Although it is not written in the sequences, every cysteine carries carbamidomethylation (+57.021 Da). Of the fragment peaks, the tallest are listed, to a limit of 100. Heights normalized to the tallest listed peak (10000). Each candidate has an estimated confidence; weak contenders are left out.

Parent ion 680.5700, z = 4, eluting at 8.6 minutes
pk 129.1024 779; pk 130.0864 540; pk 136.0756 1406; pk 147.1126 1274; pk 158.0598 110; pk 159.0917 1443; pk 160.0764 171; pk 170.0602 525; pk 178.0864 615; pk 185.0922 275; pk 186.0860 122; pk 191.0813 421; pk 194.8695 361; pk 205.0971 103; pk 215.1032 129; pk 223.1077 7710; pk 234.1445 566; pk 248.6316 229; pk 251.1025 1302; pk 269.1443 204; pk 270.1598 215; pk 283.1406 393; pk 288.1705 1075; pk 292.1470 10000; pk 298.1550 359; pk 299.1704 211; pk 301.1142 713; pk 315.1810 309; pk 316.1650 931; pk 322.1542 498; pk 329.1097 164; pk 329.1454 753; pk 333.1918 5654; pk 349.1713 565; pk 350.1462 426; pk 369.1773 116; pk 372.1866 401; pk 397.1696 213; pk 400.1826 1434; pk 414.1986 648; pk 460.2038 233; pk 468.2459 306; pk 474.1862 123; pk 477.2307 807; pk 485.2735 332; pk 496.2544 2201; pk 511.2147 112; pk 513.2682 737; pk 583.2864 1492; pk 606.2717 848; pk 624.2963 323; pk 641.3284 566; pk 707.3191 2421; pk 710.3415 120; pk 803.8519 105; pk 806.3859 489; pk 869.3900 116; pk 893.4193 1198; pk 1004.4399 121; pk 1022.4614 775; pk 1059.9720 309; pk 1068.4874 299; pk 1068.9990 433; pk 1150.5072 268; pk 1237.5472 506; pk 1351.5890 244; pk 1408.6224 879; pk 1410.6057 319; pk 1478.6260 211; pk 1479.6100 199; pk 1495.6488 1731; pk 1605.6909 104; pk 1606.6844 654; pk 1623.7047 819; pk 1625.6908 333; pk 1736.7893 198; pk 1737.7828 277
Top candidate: (+42.01)-VQWKVDNALQSGNSQESVTEQDSK
ID confidence: 90%
Runners-up: n/a
Modified residues: acetylation on the N-terminus | Mass error: -8.2 ppm | Explained intensity: 43% | Residues whose order the peaks leave open: V1-K4, V5-A8, S14-Q15
Labelled peaks: 129.1024: y1-H2O+, 130.0864: y1-NH3+, 147.1126: y1+, 159.0917: immonium W, 234.1445: y2+, 299.1704: internal NAL, 301.1142: internal DNA, 329.1454: internal VDN, 333.1918: b5-H2O++, 349.1713: y3+, 400.1826: internal VDNA, 414.1986: internal DNAL, 460.2038: y4-NH3+, 477.2307: y4+, 606.2717: y5+, 707.3191: y6+, 806.3859: y7+, 893.4193: y8+, 1022.4614: y9+, 1059.9720: y20-NH3++, 1068.4874: y20++, 1237.5472: y11+, 1351.5890: y12+, 1408.6224: y13+, 1478.6260: y14-NH3+, 1495.6488: y14+, 1605.6909: y15-H2O+, 1606.6844: y15-NH3+, 1623.7047: y15+, 1736.7893: y16+, 1737.7828: y16+ isotope

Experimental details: The sample was sourced from Homo sapiens. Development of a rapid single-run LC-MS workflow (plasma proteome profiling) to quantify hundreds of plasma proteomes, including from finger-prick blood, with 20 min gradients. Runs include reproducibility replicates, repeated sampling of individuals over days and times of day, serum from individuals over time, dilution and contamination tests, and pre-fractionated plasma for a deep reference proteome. Recorded for this sample: material: serum. Digested with trypsin. Spectra were acquired by HCD fragmentation.